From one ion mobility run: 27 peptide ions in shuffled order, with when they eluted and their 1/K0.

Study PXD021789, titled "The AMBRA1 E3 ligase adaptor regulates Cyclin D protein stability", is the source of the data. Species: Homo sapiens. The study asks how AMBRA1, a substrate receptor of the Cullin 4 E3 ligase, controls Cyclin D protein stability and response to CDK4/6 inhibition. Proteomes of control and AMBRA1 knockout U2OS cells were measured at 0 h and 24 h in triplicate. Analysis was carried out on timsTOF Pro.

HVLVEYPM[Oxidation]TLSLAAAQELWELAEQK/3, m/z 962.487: 38.7 min, 1/K0 1.177
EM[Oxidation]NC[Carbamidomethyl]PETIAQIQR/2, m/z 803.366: 13.6 min, 1/K0 1.042
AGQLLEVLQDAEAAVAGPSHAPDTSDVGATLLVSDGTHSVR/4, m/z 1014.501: 35.9 min, 1/K0 1.241
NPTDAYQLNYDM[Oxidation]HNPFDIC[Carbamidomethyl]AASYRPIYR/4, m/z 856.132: 25.2 min, 1/K0 1.054
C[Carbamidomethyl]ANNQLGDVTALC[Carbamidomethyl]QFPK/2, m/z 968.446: 22.8 min, 1/K0 1.166
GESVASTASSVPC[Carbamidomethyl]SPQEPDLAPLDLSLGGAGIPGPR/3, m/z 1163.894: 31.3 min, 1/K0 1.112
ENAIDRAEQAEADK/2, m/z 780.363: 10.4 min, 1/K0 1.019
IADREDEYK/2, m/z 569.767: 0.8 min, 1/K0 0.892
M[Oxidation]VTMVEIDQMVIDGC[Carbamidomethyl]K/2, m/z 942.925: 27.4 min, 1/K0 1.129
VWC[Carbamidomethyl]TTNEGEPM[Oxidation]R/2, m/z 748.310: 9.5 min, 1/K0 0.992
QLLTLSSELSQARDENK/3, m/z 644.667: 19.8 min, 1/K0 0.939
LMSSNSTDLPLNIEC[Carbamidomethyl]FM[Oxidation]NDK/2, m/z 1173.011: 26.6 min, 1/K0 1.255
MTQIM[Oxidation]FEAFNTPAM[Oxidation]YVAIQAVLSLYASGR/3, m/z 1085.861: 47.2 min, 1/K0 1.140
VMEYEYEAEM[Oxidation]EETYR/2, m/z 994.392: 17.0 min, 1/K0 1.135
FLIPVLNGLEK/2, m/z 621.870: 31.4 min, 1/K0 0.947
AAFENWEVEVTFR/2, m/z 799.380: 27.1 min, 1/K0 1.057
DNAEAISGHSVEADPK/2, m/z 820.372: 8.9 min, 1/K0 1.089
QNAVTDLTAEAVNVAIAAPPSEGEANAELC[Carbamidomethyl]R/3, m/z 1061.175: 30.0 min, 1/K0 1.070
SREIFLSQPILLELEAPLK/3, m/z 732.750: 34.5 min, 1/K0 0.904
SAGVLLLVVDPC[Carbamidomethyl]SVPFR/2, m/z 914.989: 34.6 min, 1/K0 1.123
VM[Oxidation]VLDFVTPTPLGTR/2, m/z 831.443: 28.3 min, 1/K0 1.072
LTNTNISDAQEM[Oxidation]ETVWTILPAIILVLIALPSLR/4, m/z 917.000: 47.4 min, 1/K0 1.117
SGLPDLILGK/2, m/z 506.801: 24.4 min, 1/K0 0.854
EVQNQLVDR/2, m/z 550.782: 7.9 min, 1/K0 0.872
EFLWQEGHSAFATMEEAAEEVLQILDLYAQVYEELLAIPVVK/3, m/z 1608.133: 47.3 min, 1/K0 1.269
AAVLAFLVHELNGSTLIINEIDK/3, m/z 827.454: 40.2 min, 1/K0 0.980
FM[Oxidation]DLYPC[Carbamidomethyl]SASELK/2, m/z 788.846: 19.2 min, 1/K0 1.058